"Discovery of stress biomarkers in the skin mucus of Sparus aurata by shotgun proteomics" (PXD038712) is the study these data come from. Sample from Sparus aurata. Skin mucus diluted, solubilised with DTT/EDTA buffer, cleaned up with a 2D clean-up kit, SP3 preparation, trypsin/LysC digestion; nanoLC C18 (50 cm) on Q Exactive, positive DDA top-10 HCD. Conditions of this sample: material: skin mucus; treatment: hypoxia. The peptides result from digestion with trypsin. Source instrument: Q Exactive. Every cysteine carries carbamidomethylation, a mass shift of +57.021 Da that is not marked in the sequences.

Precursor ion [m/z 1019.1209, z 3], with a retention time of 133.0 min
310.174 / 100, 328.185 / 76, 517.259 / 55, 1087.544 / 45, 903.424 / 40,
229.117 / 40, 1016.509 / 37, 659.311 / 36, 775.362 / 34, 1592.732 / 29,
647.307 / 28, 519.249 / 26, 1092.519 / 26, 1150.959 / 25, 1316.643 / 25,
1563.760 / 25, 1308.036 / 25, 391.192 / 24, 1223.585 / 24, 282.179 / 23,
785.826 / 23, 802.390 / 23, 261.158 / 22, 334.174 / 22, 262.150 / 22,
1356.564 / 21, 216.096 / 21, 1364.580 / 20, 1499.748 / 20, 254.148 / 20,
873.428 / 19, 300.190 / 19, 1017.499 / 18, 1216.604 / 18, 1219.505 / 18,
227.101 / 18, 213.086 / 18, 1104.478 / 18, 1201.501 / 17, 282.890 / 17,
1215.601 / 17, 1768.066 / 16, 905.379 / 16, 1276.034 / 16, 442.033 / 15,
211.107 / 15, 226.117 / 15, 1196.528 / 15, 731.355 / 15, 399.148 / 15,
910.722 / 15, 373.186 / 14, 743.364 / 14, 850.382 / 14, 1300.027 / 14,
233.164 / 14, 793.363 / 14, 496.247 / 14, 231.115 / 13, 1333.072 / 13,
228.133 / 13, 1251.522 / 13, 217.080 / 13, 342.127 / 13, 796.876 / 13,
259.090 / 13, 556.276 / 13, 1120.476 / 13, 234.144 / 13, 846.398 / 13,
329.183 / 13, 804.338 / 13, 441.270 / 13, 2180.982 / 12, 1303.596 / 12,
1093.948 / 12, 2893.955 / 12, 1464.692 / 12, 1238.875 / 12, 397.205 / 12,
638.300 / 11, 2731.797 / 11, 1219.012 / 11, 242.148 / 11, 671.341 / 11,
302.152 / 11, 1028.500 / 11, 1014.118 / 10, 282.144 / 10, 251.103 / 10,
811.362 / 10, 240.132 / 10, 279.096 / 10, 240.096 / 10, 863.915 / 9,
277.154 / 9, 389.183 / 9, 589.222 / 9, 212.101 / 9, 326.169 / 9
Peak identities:
  496.247 y4
  659.311 y5
  905.379 y7
  1104.478 y9
  1219.505 y10
  1356.564 y11
  1150.959 y19^2
  1308.036 y22^2
  1364.580 y23^2
  229.117 b2
  328.185 b3
  441.270 b4
  1201.501 y10-H2O
  1276.034 y22-CH4SO^2
  211.107 b2-H2O
  310.174 b3-H2O
  300.190 a3
  329.183 int(INT)
Top candidate: [Acetyl]-VSVINTVDTSHEDM[Oxidation]IHDAQMDYYGTR (probable)
Chemical formula: C128H195N35O48S2 | Precursor mass error: +2.4 ppm | Bonds covered: 10 of 25 | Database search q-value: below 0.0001 | From protein: Protein SEC13 homolog (SEC13, A0A671U550) | Measured neutral mass: 3054.341 Da | Order not fixed by the main ion series: V1-S2, N5-V7, D8-I15, A18-Q19, M20-D21, Y23-R26